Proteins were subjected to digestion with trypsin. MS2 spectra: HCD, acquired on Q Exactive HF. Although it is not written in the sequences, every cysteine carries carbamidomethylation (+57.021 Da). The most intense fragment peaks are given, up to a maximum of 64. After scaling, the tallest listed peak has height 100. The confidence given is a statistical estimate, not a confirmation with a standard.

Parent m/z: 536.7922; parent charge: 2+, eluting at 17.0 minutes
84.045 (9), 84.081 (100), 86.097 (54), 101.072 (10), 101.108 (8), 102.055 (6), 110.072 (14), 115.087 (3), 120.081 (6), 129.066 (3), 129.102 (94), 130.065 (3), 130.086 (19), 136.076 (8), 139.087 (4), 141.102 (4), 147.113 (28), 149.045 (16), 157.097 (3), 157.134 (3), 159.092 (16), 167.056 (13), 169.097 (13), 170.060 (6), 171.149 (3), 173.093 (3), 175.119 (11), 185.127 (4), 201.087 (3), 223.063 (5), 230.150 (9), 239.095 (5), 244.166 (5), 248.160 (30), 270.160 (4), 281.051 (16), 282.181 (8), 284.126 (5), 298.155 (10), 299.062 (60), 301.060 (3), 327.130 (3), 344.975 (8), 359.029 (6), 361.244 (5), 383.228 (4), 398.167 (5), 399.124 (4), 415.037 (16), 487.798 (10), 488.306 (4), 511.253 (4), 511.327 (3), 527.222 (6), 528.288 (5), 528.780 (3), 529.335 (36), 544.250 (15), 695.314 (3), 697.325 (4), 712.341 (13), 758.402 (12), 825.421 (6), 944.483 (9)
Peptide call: KWNDPAITK
Estimated confidence: near certain, 99%
Other contenders: none
PTMs: none
Monoisotopic mass: 1071.5713 Da
Share of listed intensity explained: 62%
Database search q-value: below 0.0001
Precursor neutral mass: 1071.570 Da
Stretches of unproven order: N3-D4, P5-A6
Fragment ions: [(84.081, "imm. K-NH3"), (86.097, "imm. L/I"), (101.108, "a(1)+"), (129.102, "y(1)-H2O+"), (130.086, "y(1)-NH3+"), (147.113, "y(1)+"), (159.092, "imm. W"), (230.150, "y(2)-H2O+"), (248.160, "y(2)+"), (282.181, "internal PAI"), (284.126, "internal DPA"), (298.155, "b(2)-NH3+"), (327.130, "internal NDP"), (361.244, "y(3)+"), (383.228, "internal PAIT"), (398.167, "internal NDPA"), (511.327, "y(5)-H2O+"), (527.222, "b(4)-NH3+"), (529.335, "y(5)+"), (544.250, "b(4)+"), (695.314, "b(6)-NH3+"), (712.341, "b(6)+"), (758.402, "y(7)+"), (825.421, "b(7)+"), (944.483, "y(8)+")]